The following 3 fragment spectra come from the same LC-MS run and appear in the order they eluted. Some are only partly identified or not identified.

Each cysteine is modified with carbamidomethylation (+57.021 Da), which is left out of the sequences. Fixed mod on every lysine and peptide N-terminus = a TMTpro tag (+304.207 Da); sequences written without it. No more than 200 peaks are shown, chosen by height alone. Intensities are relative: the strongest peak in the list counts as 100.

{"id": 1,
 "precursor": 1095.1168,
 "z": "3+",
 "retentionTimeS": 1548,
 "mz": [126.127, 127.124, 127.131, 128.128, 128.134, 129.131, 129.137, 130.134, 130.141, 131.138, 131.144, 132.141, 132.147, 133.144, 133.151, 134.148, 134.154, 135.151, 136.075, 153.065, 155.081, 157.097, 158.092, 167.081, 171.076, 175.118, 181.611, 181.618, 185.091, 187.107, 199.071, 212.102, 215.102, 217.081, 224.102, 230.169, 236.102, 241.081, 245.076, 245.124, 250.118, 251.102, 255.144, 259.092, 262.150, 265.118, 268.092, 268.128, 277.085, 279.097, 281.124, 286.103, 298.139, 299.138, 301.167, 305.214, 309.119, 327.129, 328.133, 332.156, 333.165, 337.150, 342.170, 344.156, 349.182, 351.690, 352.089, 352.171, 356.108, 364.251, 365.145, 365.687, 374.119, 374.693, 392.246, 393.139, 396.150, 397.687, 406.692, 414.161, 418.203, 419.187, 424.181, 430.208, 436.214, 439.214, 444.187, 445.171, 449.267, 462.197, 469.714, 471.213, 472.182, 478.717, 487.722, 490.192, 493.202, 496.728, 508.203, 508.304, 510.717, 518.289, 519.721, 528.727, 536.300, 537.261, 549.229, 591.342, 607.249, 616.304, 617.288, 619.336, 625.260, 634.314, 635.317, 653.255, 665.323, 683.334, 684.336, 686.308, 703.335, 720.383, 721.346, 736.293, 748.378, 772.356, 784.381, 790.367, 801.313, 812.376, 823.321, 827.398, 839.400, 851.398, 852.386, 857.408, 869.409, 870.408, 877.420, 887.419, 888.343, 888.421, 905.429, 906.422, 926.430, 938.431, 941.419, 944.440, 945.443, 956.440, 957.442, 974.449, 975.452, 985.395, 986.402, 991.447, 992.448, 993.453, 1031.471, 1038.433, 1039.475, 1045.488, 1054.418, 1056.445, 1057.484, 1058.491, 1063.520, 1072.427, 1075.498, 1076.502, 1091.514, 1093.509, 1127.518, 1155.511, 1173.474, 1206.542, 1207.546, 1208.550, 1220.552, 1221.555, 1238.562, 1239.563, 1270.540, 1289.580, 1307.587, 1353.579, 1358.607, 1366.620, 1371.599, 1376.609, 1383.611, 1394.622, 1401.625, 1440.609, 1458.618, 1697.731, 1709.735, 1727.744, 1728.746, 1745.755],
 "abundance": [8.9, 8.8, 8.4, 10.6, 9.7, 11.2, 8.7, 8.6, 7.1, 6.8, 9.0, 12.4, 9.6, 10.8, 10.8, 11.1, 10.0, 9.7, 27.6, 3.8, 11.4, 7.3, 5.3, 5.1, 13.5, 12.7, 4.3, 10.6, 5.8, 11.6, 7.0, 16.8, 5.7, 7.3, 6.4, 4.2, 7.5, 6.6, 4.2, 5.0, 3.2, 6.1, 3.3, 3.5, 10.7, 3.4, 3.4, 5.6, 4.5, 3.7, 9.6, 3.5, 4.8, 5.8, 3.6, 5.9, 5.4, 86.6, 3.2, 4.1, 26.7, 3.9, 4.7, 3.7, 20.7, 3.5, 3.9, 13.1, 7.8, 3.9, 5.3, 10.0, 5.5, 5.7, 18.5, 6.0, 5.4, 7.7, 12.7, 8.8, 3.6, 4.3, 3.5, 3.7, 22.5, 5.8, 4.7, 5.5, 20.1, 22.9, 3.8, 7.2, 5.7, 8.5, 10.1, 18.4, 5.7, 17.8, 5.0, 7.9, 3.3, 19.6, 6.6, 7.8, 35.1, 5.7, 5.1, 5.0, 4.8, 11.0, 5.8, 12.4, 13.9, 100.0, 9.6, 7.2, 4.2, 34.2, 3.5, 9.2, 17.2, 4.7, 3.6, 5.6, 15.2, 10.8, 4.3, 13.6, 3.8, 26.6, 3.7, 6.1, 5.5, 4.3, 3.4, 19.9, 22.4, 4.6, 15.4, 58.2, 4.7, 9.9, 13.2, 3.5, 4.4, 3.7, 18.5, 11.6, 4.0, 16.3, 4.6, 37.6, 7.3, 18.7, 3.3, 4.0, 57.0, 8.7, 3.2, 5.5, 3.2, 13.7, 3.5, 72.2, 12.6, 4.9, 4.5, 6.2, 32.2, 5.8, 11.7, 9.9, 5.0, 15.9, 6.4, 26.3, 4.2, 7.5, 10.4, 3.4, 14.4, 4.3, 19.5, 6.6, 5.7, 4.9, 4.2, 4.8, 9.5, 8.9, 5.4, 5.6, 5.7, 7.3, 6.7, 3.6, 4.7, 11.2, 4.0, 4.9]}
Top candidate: SGSM[Oxidation]EEDVDTSPGGDYYTSPSS[Phospho]PTSSSR
How sure: firm, 98%
Mods: oxidation on M4 and phosphorylation on S22
Monoisotopic mass: 3282.3356 Da
Explained intensity: 70%
Protein match: Nuclear factor 1 C-type (NFIC, P08651)
Species: Homo sapiens
Precursor neutral mass: 3282.329 Da
Explained peaks:
126.127,reporter
127.124,reporter
127.131,reporter
128.128,reporter
128.134,reporter
129.131,reporter
129.137,reporter
130.134,reporter
130.141,reporter
131.138,reporter
131.144,reporter
132.141,reporter
132.147,reporter
133.144,reporter
133.151,reporter
134.148,reporter
134.154,reporter
135.151,reporter
136.075,imm. Y
155.081,internal PG
157.097,internal SP-CO
158.092,y1-NH3
167.081,internal SP-H2O
175.118,y1
185.091,internal SP
187.107,internal DV-CO
199.071,internal DT-H2O
212.102,internal PGG
215.102,internal DV
217.081,internal DT
241.081,internal EE-H2O
245.076,internal ED
245.124,y2-NH3
251.102,internal DY-CO
259.092,internal EE
262.150,y2
265.118,internal YT
277.085,internal M[Oxidation]E
279.097,internal DY
305.214,whole tag
327.129,internal PGGD
328.133,internal PGGD isotope
332.156,y3-NH3
349.182,y3
352.089,internal PSS[Phospho]
352.171,y7-H3PO4++
356.108,internal EED-H2O
364.251,a1
374.119,internal EED
392.246,b1
393.139,internal GGDY
418.203,y4-H2O
419.187,y4-NH3
436.214,y4
449.267,b2
490.192,internal PGGDY
493.202,y9++
508.304,a3
518.289,b3-H2O
536.300,b3
537.261,y5
616.304,y6-H2O
617.288,y6-NH3
619.336,b4-CH4SO
634.314,y6
635.317,y6 isotope
653.255,internal PGGDYY
665.323,b4-H2O
683.334,b4
684.336,b4 isotope
703.335,y7-H3PO4
748.378,b5-CH4SO
784.381,a5
790.367,y8-H3PO4
801.313,y7
812.376,b5
877.420,b6-CH4SO
887.419,y9-H3PO4
888.343,y8
888.421,y9-H3PO4 isotope
941.419,b6
974.449,y10-H3PO4
975.452,y10-H3PO4 isotope
985.395,y9
986.402,y9 isotope
992.448,b7-CH4SO
993.453,b7-CH4SO isotope
1038.433,b7-H2O
1054.418,y10-H2O
1056.445,b7
1072.427,y10
1075.498,y11-H3PO4
1076.502,y11-H3PO4 isotope
1091.514,b8-CH4SO
1127.518,a8
1155.511,b8
1173.474,y11
1206.542,b9-CH4SO
1207.546,b9-CH4SO isotope
1238.562,y12-H3PO4
1239.563,y12-H3PO4 isotope
1270.540,b9
1307.587,b10-CH4SO
1353.579,b10-H2O
1371.599,b10
1394.622,b11-CH4SO
1401.625,y13-H3PO4
1440.609,b11-H2O
1458.618,b11
1727.744,y17-H3PO4
1728.746,y17-H3PO4 isotope

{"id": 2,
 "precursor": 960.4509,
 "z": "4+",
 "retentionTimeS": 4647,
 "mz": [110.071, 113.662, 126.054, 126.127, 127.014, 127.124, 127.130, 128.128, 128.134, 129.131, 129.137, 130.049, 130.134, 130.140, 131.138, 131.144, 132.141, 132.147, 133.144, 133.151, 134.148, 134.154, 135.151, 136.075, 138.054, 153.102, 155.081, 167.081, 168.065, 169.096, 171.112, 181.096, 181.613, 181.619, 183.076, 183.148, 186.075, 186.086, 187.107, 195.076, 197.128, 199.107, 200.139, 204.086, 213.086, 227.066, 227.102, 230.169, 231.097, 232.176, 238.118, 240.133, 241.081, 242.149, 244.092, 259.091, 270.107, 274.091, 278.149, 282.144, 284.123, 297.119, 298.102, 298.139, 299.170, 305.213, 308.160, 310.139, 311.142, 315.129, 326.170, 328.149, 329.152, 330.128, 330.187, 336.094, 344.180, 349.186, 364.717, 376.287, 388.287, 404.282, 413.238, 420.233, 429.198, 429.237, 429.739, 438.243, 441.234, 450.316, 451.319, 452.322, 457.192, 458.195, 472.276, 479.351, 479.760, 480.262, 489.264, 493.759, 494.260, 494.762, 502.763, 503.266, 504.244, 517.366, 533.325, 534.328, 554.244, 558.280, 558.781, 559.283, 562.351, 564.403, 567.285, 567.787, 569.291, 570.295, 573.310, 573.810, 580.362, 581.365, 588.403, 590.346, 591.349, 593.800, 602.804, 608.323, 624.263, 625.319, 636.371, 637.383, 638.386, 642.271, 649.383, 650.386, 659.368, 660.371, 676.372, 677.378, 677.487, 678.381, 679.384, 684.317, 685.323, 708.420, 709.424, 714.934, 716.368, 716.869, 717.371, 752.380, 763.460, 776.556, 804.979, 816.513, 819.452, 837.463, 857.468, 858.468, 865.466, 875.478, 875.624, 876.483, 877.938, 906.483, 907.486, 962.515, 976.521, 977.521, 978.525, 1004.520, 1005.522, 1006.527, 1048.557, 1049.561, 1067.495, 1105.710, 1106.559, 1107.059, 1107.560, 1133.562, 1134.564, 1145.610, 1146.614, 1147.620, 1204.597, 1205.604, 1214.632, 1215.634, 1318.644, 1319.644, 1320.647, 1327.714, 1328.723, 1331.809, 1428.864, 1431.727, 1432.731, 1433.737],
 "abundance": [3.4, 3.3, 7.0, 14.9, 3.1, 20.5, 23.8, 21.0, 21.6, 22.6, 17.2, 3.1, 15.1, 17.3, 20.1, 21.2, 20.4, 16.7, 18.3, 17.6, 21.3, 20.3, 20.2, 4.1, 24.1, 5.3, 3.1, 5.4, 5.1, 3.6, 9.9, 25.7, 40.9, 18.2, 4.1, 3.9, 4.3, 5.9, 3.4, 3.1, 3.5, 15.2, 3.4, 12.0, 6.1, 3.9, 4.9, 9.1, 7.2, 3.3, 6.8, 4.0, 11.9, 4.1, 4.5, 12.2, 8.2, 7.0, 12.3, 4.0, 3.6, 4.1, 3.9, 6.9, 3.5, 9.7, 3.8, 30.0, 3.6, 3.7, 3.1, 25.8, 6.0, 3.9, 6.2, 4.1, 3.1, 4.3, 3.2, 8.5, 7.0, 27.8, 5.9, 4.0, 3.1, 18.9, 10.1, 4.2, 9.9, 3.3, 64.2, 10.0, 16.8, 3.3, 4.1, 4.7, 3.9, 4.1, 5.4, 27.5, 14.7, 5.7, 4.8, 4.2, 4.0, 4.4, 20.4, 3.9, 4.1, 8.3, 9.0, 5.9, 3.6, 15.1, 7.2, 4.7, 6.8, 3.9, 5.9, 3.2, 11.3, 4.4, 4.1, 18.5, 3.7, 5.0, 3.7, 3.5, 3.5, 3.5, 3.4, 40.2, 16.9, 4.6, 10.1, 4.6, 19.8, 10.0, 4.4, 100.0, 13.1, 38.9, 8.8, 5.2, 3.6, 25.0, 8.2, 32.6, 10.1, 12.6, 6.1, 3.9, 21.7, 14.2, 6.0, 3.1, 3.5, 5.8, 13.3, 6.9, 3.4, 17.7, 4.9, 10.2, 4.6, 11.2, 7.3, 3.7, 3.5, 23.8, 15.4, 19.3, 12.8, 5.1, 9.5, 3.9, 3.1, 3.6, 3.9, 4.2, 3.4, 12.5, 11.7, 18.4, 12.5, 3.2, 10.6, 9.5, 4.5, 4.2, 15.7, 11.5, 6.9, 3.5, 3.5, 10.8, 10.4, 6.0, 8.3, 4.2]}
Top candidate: VEGSPTEEANLPTELQDNSLS[Phospho]PAAS[Phospho]EAGEK
How sure: fair, 75%
Alternatives: VEGSPTEEANLPTELQDNS[Phospho]LSPAAS[Phospho]EAGEK [speculative, 15%]; VEGSPTEEANLPT[Phospho]ELQDNSLSPAAS[Phospho]EAGEK [speculative, 5%]
The peaks do not settle the modification site.
Protein match: Lipopolysaccharide-responsive and beige-like anchor protein (LRBA, P50851)
Species: Homo sapiens
Precursor neutral mass: 3837.774 Da
Explained peaks, taking the likeliest candidate:
126.127,reporter
127.124,reporter
127.130,reporter
128.128,reporter
128.134,reporter
129.131,reporter
129.137,reporter
130.134,reporter
130.140,reporter
131.138,reporter
131.144,reporter
132.141,reporter
132.147,reporter
133.144,reporter
133.151,reporter
134.148,reporter
134.154,reporter
135.151,reporter
169.096,internal PA
171.112,internal PT-CO
181.096,internal PT-H2O
186.086,internal AN
199.107,internal PT
213.086,internal TE-H2O
231.097,internal TE
240.133,internal PAA
241.081,internal EE-H2O
242.149,internal LQ
244.092,internal QD
259.091,internal EE
297.119,internal EAN-H2O
299.170,internal ANL
305.213,whole tag
310.139,internal PTE-H2O
311.142,internal PTE-H2O isotope
315.129,internal EAN
326.170,internal TEL-H2O
328.149,internal PTE
329.152,internal PTE isotope
330.128,internal EEA
336.094,internal S[Phospho]PA
344.180,internal TEL
376.287,a1
404.282,b1
441.234,internal LPTE
451.319,y1
452.322,y1 isotope
457.192,internal PTEE
458.195,internal PTEE isotope
489.264,y7-H3PO4++
533.325,b2
534.328,b2 isotope
562.351,a3
569.291,internal PTELQ
570.295,internal PTELQ isotope
573.310,y9-H3PO4++
573.810,y9-H3PO4++ isotope
580.362,y2
581.365,y2 isotope
590.346,b3
591.349,b3 isotope
637.383,y3
638.386,y3 isotope
642.271,internal PTEEAN
649.383,a4
650.386,a4 isotope
659.368,b4-H2O
660.371,b4-H2O isotope
677.378,b4
678.381,b4 isotope
679.384,b4 2nd isotope
684.317,internal PTELQD
685.323,internal PTELQD isotope
708.420,y4
709.424,y4 isotope
819.452,y5-H2O
837.463,y5
857.468,b6-H2O
858.468,b6-H2O isotope
875.478,b6
876.483,b6 isotope
906.483,y6-H3PO4
907.486,y6-H3PO4 isotope
976.521,a7
977.521,y7-H3PO4
978.525,y7-H3PO4 isotope
1004.520,b7
1005.522,b7 isotope
1006.527,b7 2nd isotope
1048.557,y8-H3PO4
1049.561,y8-H3PO4 isotope
1133.562,b8
1134.564,b8 isotope
1145.610,y9-H3PO4
1146.614,y9-H3PO4 isotope
1147.620,y9-H3PO4 2nd isotope
1204.597,b9
1205.604,b9 isotope
1318.644,b10
1319.644,b10 isotope
1320.647,b10 2nd isotope
1431.727,b11
1432.731,b11 isotope
1433.737,b11 2nd isotope

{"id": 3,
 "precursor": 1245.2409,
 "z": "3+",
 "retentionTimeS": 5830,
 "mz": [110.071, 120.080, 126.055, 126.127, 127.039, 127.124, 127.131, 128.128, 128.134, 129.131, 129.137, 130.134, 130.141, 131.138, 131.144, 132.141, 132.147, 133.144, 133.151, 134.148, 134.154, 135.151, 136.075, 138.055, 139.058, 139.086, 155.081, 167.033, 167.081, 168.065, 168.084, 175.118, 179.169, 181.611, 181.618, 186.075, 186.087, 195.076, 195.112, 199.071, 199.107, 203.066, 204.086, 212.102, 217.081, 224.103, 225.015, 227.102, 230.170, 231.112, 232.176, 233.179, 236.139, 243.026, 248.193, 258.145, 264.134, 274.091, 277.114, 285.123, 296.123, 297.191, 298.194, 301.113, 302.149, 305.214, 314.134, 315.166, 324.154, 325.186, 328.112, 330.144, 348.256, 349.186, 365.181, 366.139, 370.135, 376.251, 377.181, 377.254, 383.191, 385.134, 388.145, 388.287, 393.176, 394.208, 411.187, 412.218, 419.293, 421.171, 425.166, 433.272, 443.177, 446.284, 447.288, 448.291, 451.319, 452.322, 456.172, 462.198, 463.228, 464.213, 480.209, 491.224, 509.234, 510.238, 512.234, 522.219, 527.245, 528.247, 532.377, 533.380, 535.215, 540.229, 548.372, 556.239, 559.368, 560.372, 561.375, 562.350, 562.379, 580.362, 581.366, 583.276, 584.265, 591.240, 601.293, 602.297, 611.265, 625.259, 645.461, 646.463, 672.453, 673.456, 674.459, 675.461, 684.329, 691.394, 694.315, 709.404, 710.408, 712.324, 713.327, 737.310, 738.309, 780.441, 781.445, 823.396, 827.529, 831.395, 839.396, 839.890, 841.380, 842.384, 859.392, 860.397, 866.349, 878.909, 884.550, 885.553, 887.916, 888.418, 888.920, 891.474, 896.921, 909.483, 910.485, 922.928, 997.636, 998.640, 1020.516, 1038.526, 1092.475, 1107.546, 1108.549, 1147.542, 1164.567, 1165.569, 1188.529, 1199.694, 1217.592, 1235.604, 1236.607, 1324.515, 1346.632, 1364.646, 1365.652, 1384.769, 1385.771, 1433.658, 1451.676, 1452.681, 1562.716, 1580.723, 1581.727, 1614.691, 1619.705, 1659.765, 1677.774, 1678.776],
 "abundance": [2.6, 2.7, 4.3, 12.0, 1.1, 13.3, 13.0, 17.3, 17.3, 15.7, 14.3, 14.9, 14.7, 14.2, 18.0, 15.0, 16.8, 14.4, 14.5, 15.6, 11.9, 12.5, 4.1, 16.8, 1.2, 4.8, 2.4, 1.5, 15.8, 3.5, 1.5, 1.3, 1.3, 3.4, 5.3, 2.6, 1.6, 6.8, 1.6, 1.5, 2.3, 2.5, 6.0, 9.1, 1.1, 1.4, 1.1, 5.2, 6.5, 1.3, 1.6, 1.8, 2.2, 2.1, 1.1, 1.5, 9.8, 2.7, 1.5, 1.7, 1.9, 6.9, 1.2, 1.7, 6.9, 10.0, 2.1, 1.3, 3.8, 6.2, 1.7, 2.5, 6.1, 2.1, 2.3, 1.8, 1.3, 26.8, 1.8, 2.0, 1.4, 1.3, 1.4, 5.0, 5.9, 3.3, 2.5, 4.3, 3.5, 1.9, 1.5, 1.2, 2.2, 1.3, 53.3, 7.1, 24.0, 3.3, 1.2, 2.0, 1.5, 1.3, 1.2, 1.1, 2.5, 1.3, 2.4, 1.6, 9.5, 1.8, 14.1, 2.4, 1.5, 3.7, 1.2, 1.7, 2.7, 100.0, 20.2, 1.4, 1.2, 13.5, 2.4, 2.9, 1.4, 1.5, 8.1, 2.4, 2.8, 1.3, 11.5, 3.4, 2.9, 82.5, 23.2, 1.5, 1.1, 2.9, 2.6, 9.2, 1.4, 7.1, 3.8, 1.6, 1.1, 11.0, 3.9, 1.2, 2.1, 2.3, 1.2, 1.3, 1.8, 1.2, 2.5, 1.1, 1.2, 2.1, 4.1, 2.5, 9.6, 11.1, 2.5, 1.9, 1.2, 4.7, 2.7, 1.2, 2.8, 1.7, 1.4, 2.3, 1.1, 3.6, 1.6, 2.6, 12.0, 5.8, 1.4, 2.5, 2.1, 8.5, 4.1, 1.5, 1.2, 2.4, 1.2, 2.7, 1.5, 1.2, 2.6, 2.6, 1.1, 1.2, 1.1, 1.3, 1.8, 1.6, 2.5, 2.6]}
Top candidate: AALIPGGLSDGQFYS[Phospho]PPESEAGS[Phospho]EEAEEK
How sure: good, 90%
Alternatives: AALIPGGLSDGQFY[Phospho]SPPESEAGS[Phospho]EEAEEK [speculative, 5%]
The peaks do not settle the modification site.
Mods: phosphorylation on S15 and phosphorylation on S23
Monoisotopic mass: 3732.6982 Da
Explained intensity: 78%
Protein match: STARD3 N-terminal-like protein (STARD3NL, O95772)
Species: Homo sapiens
Precursor neutral mass: 3732.701 Da
Explained peaks, taking the likeliest candidate:
120.080,imm. F
126.127,reporter
127.124,reporter
127.131,reporter
128.128,reporter
128.134,reporter
129.131,reporter
129.137,reporter
130.134,reporter
130.141,reporter
131.138,reporter
131.144,reporter
132.141,reporter
132.147,reporter
133.144,reporter
133.151,reporter
134.148,reporter
134.154,reporter
135.151,reporter
136.075,imm. Y
155.081,internal PG
186.087,internal GQ
195.112,internal PP
199.071,internal ES-H2O
199.107,internal PE-CO
203.066,internal SD
212.102,internal PGG
217.081,internal ES
227.102,internal PE
258.145,internal GLS
296.123,internal PES-H2O
301.113,internal DGQ
305.214,whole tag
314.134,internal PES
315.166,internal GGLS
324.154,internal PPE
325.186,internal IPGG
348.256,a1
376.251,b1
377.254,b1 isotope
388.145,internal SDGQ
411.187,internal PPES
412.218,internal PGGLS
419.293,a2
443.177,internal PESE
447.288,b2
448.291,b2 isotope
451.319,y1
452.322,y1 isotope
527.245,internal PGGLSD
528.247,internal PGGLSD isotope
532.377,a3
533.380,a3 isotope
540.229,internal PPESE
560.372,b3
561.375,b3 isotope
562.350,y2-H2O
562.379,b3 2nd isotope
580.362,y2
581.366,y2 isotope
611.265,internal PPESEA
645.461,a4
646.463,a4 isotope
673.456,b4
674.459,b4 isotope
675.461,b4 2nd isotope
691.394,y3-H2O
709.404,y3
710.408,y3 isotope
780.441,y4
781.445,y4 isotope
827.529,b6
839.396,y13-H3PO4++
839.890,y13-H3PO4++ isotope
884.550,b7
885.553,b7 isotope
887.916,y14-H3PO4++
888.418,y14-H3PO4++ isotope
888.920,y14-H3PO4++ 2nd isotope
891.474,y5-H2O
909.483,y5
910.485,y5 isotope
997.636,b8
998.640,b8 isotope
1020.516,y6-H2O
1038.526,y6
1107.546,y7-H3PO4
1108.549,y7-H3PO4 isotope
1164.567,y8-H3PO4
1165.569,y8-H3PO4 isotope
1199.694,b10
1235.604,y9-H3PO4
1236.607,y9-H3PO4 isotope
1364.646,y10-H3PO4
1365.652,y10-H3PO4 isotope
1384.769,b12
1385.771,b12 isotope
1451.676,y11-H3PO4
1452.681,y11-H3PO4 isotope
1580.723,y12-H3PO4
1581.727,y12-H3PO4 isotope
1677.774,y13-H3PO4
1678.776,y13-H3PO4 isotope

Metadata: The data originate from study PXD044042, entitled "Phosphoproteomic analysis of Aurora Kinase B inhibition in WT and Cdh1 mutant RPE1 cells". The sample comes from Homo sapiens. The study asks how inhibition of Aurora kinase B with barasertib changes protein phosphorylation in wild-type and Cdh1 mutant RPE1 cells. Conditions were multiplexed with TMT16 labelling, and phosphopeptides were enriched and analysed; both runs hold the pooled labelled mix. Proteins were cut into peptides with trypsin. MS instrument: Orbitrap Eclipse | fragmentation: HCD.